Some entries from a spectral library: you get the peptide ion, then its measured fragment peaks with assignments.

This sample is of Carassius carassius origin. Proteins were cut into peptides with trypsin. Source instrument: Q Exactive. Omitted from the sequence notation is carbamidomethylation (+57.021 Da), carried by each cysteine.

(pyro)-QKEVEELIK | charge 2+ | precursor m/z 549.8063
(155.1766 51);
(162.4804 65);
(162.5326 184);
(175.1189 66);
(178.7623 62);
(195.1122 81);
(197.7481 60);
(201.1237 114);
(212.2252 66);
(215.1385 90);
(221.0839 84);
(221.4571 61);
(222.1240 85) "b2-H2O";
(222.8354 78);
(236.6732 71);
(239.0947 197);
(240.1345 617) "b2";
(245.1266 99);
(260.1953 178) "y2";
(277.1292 76);
(277.9435 83);
(332.1598 93);
(351.1665 100) "b3-H2O";
(369.1784 419) "b3";
(373.2805 101) "y3";
(402.5655 87);
(403.2217 130);
(418.7262 191);
(502.3205 156) "y4";
(546.9084 179);
(631.3654 893) "y5";
(650.1589 243);
(656.8282 143);
(723.3512 142);
(730.4346 801) "y6";
(839.4186 220) "b7";
(859.4757 999) "y7"
Assignment confidence: almost certain

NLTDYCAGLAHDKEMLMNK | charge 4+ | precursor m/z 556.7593
(162.3310 67);
(162.3754 103);
(162.3873 105);
(175.1190 128);
(181.0971 55);
(183.1129 129);
(186.0047 65);
(187.1067 117);
(189.0883 65);
(189.5097 71);
(200.1393 575) "a2";
(217.0816 135);
(223.7860 68);
(226.1184 119);
(228.1345 119) "b2";
(229.0941 85);
(242.1503 80) "internal AGL";
(246.1262 75);
(248.4997 57);
(251.1024 147);
(261.1564 78) "y2";
(268.1629 72);
(316.6115 84);
(322.6787 87);
(337.2046 147);
(342.1766 103);
(392.2007 117) "y3";
(402.1769 96);
(418.5029 173);
(427.7837 96);
(432.2199 147);
(433.2148 78);
(448.7068 102);
(456.2903 147);
(484.7674 90);
(517.3002 101);
(526.3102 122);
(545.3086 159);
(546.6049 113);
(576.3501 219);
(586.8228 116);
(592.7396 341);
(594.9547 97);
(605.3248 116);
(607.2949 142);
(608.7866 131) "b11^2";
(615.3380 217);
(627.3921 191);
(636.3149 155) "y5";
(649.2839 135);
(649.5875 216);
(672.8463 108);
(673.3992 478);
(693.8444 372) "y12^2";
(719.8563 174);
(809.3787 661) "y14^2";
(890.9147 248) "y15^2";
(891.4062 322);
(957.4156 132);
(1008.4971 202) "y8";
(1226.5105 161);
(1457.7224 999) "y13";
(1568.8303 428);
(1738.8480 192)
Assignment confidence: almost certain